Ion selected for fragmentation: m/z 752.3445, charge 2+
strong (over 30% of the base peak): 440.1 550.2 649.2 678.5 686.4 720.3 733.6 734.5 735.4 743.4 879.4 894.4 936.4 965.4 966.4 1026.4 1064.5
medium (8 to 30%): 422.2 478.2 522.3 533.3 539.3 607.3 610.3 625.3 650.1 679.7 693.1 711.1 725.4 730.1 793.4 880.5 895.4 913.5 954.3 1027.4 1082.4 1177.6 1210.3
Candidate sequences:
#1 SGAN[+0.9840]FFETVQQM[+15.9949]K, 0.85
#2 anything else, 0.15
Monoisotopic mass: 1502.6711 Da; Explained intensity: 39%; Bond coverage: 6 of 12; Residues the ladder does not order: S1-F5, E7-T8, M12-K13
What each peak is:
y3: 422.2
y4: 550.2
y5: 649.2
y7: 879.4
y7^2+: 440.1
y8: 1026.4
b5: 478.2
b6: 625.3
b9: 954.3
b10: 1082.4
b11: 1210.3
y4-17: 533.3
b9-18: 936.4
precursor-18^2+: 743.4
y7 isotope: 880.5
y8 isotope: 1027.4

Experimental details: The proteins had been digested by trypsin. Instrument: LTQ Orbitrap Velos, CID. Expect fragment mass errors of up to 0.5 m/z.